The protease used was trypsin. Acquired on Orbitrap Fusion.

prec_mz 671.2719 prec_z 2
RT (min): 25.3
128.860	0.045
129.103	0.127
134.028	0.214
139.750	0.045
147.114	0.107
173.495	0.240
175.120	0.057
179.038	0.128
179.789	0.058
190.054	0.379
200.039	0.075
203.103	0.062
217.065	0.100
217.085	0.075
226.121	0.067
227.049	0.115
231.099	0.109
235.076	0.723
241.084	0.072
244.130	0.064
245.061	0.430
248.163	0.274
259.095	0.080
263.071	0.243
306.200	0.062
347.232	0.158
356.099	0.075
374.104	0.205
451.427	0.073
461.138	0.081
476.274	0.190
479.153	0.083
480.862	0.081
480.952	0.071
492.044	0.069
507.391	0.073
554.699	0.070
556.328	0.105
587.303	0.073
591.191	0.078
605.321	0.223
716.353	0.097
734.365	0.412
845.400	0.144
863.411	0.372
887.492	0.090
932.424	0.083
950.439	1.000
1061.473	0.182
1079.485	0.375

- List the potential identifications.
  {"C(cm)TESEEEEVTK": "confident, 99%"}

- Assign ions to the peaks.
  147.114 = y1, 248.163 = y2, 347.232 = y3, 476.274 = y4, 605.321 = y5, 734.365 = y6, 863.411 = y7, 950.439 = y8, 1079.485 = y9, 263.071 = b2, 479.153 = b4, 129.103 = y1-H2O, 587.303 = y5-H2O, 716.353 = y6-H2O, 845.400 = y7-H2O, 932.424 = y8-H2O, 1061.473 = y9-H2O, 245.061 = b2-H2O, 374.104 = b3-H2O, 461.138 = b4-H2O, 134.028 = a1, 235.076 = a2, 203.103 = int(TE-CO), 217.085 = int(ES), 231.099 = int(TE), 241.084 = int(EE-H2O), 259.095 = int(EE)